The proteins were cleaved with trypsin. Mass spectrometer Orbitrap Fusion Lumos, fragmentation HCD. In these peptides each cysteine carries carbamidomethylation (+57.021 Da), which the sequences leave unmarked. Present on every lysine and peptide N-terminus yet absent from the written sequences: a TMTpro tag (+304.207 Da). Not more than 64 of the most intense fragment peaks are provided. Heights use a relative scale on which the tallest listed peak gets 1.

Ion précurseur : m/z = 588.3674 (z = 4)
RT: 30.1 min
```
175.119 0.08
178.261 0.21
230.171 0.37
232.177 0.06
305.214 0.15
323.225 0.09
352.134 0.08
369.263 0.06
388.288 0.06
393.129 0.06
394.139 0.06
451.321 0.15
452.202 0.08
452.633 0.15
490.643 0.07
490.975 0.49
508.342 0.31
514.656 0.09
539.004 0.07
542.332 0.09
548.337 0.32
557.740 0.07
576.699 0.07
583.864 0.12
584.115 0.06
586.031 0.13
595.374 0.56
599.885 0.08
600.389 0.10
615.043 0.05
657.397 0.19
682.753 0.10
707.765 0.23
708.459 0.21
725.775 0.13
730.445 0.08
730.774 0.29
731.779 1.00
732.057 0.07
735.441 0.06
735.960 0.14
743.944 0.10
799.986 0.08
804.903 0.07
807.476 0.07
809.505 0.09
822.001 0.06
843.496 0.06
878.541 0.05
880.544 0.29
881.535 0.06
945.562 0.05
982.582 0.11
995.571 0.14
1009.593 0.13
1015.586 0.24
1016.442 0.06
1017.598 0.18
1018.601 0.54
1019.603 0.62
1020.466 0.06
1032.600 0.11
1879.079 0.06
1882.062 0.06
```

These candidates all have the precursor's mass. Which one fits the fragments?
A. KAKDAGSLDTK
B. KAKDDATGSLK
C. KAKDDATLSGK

Option C.

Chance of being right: 0.99
Fragment matches:
- whole tag, 305.21
- b1^2+, 369.26
- y1, 451.32
- b4^3+, 452.63
- b5^3+, 490.98
- y2, 508.34
- b6^3+, 514.66
- b7^3+, 548.34
- parent-H2O^4+, 583.86
- parent-NH3^4+, 584.12
- b8^3+, 586.03
- y3, 595.37
- b9^3+, 615.04
- y4, 708.46
- b5^2+, 735.96
- y10^2+, 807.48
- y5, 809.51
- b7^2+, 822.00
- b8^2+, 878.54
- y6, 880.54
- y7, 995.57